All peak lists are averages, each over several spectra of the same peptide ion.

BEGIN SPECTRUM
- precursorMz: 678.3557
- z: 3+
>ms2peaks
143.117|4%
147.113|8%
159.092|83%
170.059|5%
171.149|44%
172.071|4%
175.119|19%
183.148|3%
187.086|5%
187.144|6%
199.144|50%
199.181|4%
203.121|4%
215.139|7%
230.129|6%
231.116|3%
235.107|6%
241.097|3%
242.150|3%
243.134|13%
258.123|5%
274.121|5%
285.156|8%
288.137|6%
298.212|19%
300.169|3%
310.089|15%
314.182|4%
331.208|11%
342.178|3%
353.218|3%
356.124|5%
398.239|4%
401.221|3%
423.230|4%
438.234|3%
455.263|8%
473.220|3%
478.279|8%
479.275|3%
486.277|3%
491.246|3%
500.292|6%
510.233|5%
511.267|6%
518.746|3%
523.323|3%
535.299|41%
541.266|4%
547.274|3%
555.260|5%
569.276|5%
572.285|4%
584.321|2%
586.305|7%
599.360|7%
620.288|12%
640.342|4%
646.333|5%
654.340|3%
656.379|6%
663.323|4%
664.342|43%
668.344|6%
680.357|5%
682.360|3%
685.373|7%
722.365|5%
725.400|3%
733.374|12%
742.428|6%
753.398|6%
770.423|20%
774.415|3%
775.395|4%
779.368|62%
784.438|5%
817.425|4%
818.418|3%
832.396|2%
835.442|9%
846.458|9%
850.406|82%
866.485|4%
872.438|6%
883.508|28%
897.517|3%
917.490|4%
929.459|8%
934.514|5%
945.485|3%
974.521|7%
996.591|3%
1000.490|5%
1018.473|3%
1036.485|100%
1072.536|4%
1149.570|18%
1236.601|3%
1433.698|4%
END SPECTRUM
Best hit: VVVMGLGN[Deamidated]LLWADEGFGVR
Confidence: 0.99
Other contenders: none
PTMs: deamidation on N8; Calculated mass: 2032.0452 Da; Cleavages seen: 14 of 18; Source protein: Hydrogenase 1 maturation protease (hyaD, P19930); Species: Escherichia coli; Stretches of unproven order: M4-G5, N8-L9, G17-V18
Assignments: y1 175.119 | y3 331.208 | y4 478.279 | y5 535.299 | y6 664.342 | y7 779.368 | y8 850.406 | y9 1036.485 | y9^2 518.746 | y10 1149.570 | b2 199.144 | b3 298.212 | b5 486.277 | b6 599.360 | b7 656.379 | y3-17 314.182 | y6-18 646.333 | y8-18 832.396 | y9-18 1018.473 | y9-17^2 510.233 | b8-18 753.398 | b9-18 866.485 | a2 171.149 | int VM-28 203.121 | int WA-28 230.129 | int VM 231.116 | int WA 258.123 | int VMG 288.137 | int LW 300.169 | int VMGL 401.221 | W immonium 159.092 | y4 isotope 479.275

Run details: The origin of the sample is Escherichia coli. Fragmentation was carried out by HCD.